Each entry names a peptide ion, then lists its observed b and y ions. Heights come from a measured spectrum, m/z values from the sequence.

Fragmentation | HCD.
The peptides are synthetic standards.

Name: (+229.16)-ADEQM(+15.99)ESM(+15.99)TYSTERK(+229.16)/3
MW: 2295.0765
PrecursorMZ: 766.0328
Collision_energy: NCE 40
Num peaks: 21
266.692 37 y2++
301.207 26 b1+
331.213 26 y3++
376.276 46 y1+
381.737 14 y4++
416.234 100 b2+
425.253 9 y5++
506.785 68 y6++
532.377 10 y2+
545.277 61 b3+
557.309 18 y7++
661.419 4 y3+
673.335 72 b4+
674.342 22 y9++
762.467 6 y4+
820.371 11 b5+
849.499 17 y5+
949.413 10 b6+
1012.562 15 y6+
1036.445 6 b7+
1113.610 16 y7+

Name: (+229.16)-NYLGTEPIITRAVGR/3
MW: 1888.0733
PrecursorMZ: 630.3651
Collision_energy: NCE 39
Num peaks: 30
175.119 27 y1+
232.140 7 y2+
279.677 1 y5++
330.201 3 y6++
331.209 5 y3+
344.213 32 b1+
386.743 5 y7++
402.246 17 y4+
443.285 1 y8++
491.811 100 y9++
507.276 35 b2+
556.333 3 y10++
558.347 1 y5+
606.857 3 y11++
620.361 19 b3+
635.367 15 y12++
659.395 3 y6+
677.382 19 b4+
691.909 9 y13++
744.425 3 b11++
772.479 2 y7+
773.441 9 y14++
778.430 17 b5+
779.943 1 b12++
829.477 1 b13++
857.988 7 b14++
907.472 26 b6+
982.616 5 y9+
1117.609 2 b8+
1269.727 1 y12+

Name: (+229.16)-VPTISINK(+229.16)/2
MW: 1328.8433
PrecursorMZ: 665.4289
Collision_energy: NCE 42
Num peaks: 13
329.239 100 b1+
376.276 34 y1+
426.291 3 b2+
490.319 45 y2+
527.339 11 b3+
603.403 15 y3+
640.423 6 b4+
690.435 32 y4+
727.455 7 b5+
803.519 9 y5+
840.539 2 b6+
904.567 6 y6+
1001.619 35 y7+

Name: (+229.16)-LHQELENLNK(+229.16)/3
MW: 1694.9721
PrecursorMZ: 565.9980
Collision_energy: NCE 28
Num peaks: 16
304.690 19 b3++
369.211 100 b4++
376.276 43 y1+
425.753 47 b5++
480.313 18 b2+
490.274 30 b6++
490.319 60 y2+
547.296 76 b7++
603.403 23 y3+
603.838 30 b8++
717.446 30 y4+
737.414 14 b4+
846.488 10 y5+
959.572 11 y6+
979.541 7 b6+
1093.584 7 b7+

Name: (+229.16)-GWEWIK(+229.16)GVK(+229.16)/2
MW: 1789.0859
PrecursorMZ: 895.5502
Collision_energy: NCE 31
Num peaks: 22
287.192 20 b1+
376.276 100 y1+
445.315 7 y4++
473.271 24 b2+
475.344 12 y2+
501.857 10 y5++
532.366 63 y3+
594.897 36 y6++
602.314 70 b3+
629.871 29 b6++
659.418 14 y7++
707.916 36 b8++
752.458 24 y8++
788.393 44 b4+
889.624 73 y4+
901.477 44 b5+
1002.708 33 y5+
1188.787 60 y6+
1258.735 50 b6+
1315.756 19 b7+
1414.825 30 b8+
1503.909 13 y8+

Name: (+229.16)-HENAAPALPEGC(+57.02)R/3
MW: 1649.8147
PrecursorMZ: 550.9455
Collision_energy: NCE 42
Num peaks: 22
175.119 8 y1+
184.118 2 b1++
248.639 8 b2++
305.661 100 b3++
309.637 8 y5++
335.150 2 y2+
341.180 58 b4++
367.229 18 b1+
376.698 11 b5++
392.171 19 y3+
425.224 2 b6++
496.272 14 b2+
521.214 10 y4+
610.315 20 b3+
618.266 52 y5+
681.352 21 b4+
731.350 8 y6+
752.389 27 b5+
802.388 8 y7+
849.442 1 b6+
899.440 29 y8+
920.479 4 b7+

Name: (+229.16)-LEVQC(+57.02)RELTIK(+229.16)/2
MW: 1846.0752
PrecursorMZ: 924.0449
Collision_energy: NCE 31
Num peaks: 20
343.254 26 b1+
376.276 100 y1+
472.297 29 b2+
489.360 18 y2+
571.365 16 b3+
590.407 23 y3+
629.345 8 b8++
679.869 14 b9++
688.400 62 y9++
699.424 14 b4+
703.492 14 y4+
736.411 27 b10++
832.534 12 y5+
1015.556 11 b6+
1148.666 9 y7+
1276.724 16 y8+
1358.730 19 b9+
1375.793 13 y9+
1471.814 39 b10+
1504.835 12 y10+